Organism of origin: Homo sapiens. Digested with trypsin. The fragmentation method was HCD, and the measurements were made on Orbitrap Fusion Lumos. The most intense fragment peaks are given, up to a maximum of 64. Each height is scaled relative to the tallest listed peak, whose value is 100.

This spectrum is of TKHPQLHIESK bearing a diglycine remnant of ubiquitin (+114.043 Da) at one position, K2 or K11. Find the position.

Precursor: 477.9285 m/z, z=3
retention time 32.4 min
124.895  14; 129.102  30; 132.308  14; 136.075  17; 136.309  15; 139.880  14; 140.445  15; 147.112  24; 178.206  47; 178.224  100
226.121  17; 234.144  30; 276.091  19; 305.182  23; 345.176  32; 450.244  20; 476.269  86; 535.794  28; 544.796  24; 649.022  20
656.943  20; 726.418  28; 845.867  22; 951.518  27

Localization to K2 is in line with y2 at 234.144, y4 at 476.269 and y6 at 726.418; localization to K11 is not. With the modification at K2, the peptide reads TK[+114.0429]HPQLHIESK.

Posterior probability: 0.99
What each peak is:
129.10  y1-H2O
147.11  y1
234.14  y2
345.18  y3-H2O
476.27  y4
535.79  y9-H2O++
544.80  y9++
726.42  y6
951.52  y8